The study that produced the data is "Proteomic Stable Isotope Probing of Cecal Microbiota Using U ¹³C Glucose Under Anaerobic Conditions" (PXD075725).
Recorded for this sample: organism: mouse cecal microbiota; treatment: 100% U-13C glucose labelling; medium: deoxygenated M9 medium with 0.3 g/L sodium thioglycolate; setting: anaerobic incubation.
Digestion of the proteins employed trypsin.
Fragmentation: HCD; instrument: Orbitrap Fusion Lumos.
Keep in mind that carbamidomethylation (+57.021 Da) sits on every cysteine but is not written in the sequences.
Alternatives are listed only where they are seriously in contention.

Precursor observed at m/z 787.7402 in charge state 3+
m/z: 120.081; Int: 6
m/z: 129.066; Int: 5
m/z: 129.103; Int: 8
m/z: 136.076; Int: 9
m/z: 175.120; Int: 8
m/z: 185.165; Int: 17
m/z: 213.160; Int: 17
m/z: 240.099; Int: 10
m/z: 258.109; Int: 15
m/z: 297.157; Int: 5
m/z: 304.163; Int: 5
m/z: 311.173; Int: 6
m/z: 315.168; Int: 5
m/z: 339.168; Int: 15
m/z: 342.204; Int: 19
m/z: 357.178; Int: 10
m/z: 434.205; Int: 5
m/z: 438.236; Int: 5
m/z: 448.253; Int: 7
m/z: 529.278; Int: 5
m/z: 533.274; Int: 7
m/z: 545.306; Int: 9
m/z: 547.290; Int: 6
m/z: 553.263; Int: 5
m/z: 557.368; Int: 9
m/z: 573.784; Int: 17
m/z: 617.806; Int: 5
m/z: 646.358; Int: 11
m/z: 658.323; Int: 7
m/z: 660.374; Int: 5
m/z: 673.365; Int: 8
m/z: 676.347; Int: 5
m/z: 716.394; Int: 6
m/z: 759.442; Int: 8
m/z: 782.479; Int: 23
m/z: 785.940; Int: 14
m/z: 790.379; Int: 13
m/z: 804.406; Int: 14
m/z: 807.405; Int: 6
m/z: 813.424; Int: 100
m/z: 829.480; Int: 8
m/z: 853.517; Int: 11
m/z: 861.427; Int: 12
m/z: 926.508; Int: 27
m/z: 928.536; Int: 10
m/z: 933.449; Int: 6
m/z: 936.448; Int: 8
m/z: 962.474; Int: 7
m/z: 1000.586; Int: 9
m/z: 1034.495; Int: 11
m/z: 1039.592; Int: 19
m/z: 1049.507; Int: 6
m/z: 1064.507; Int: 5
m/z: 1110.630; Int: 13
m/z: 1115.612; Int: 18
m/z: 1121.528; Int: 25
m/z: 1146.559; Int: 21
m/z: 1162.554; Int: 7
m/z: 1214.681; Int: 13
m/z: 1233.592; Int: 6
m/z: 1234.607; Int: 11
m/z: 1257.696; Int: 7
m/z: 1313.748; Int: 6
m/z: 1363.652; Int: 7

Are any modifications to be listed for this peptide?
Modifications to report: none.

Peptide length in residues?
Peptide length = 24 residues.

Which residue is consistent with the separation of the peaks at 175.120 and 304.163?
Observed 129.043, residue mass 129.043, matched to glutamate (E).

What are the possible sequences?
SKNSSIVLVAESPSTGGAMGLAER
P(correct): 99%

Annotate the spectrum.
{"y12": 1146.559, "y12 2+": 573.784, "y8": 804.406, "y9": 861.427, "y5": 545.306, "y1": 175.120, "b8": 829.480, "y10": 962.474, "b7": 716.394, "y13": 1233.592, "y11": 1049.507, "y6": 676.347, "y2": 304.163}
Likely also present: VSQFALLPQGQVER, charge 2, m/z 786.43; its peaks: b3 315.168, b5 533.274, b6 646.358, b7 759.442, y7 813.424, y8 926.508, y9 1039.592, y10 1110.630, y11 1257.696